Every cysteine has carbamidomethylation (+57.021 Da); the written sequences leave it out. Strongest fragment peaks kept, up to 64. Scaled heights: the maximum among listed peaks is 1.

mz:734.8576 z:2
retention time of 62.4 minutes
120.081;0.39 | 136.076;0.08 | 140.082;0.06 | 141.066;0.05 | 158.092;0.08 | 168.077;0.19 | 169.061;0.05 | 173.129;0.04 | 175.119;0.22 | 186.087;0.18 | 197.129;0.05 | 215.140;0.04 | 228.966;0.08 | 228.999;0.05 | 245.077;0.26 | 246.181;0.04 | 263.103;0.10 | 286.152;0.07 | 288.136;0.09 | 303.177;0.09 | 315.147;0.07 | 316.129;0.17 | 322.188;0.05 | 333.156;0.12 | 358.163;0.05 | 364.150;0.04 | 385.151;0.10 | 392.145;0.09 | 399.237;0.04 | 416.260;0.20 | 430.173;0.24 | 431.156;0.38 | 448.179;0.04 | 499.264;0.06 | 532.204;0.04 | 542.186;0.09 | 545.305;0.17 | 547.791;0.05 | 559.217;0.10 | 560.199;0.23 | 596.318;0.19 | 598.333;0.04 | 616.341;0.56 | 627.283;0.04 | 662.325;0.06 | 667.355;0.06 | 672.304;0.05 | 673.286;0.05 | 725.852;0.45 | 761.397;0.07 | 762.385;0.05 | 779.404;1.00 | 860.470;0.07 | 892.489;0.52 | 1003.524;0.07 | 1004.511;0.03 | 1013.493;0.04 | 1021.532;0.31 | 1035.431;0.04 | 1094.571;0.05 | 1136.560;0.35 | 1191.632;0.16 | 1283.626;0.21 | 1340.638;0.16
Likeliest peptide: QGFDELYAELQR, 99%
Chemical formula: C65H97N17O22; Monoisotopic mass: 1467.6994 Da; Share of listed intensity explained: 82%; Bond coverage: 11 of 11; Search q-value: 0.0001; Stretches of unproven order: none
Labelled peaks:
- immonium F, 120.081
- immonium Y, 136.076
- a2, 158.092
- b2-H2O, 168.077
- b2-NH3, 169.061
- y1, 175.119
- b2, 186.087
- internal DE, 245.077
- internal FD, 263.103
- y2-NH3, 286.152
- y2, 303.177
- b3-H2O, 315.147
- b3-NH3, 316.129
- b3, 333.156
- internal DEL, 358.163
- internal YAE, 364.150
- internal FDE, 392.145
- y3-NH3, 399.237
- y3, 416.260
- b4-H2O, 430.173
- b4-NH3, 431.156
- b4, 448.179
- y4, 545.305
- b5-H2O, 559.217
- b5-NH3, 560.199
- y5-H2O, 598.333
- y5, 616.341
- b6-H2O, 672.304
- b6-NH3, 673.286
- p-H2O^2, 725.852
- y6-H2O, 761.397
- y6-NH3, 762.385
- y6, 779.404
- y7, 892.489
- y8-H2O, 1003.524
- y8-NH3, 1004.511
- y8, 1021.532
- y9, 1136.560
- y10, 1283.626
- y11, 1340.638

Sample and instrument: Experimental condition: organism: Metallosphaera javensis; material: whole cells; treatment: none (host monoculture). Proteolytic enzyme: trypsin. The instrument was Orbitrap Exploris 480, and the fragmentation method was HCD.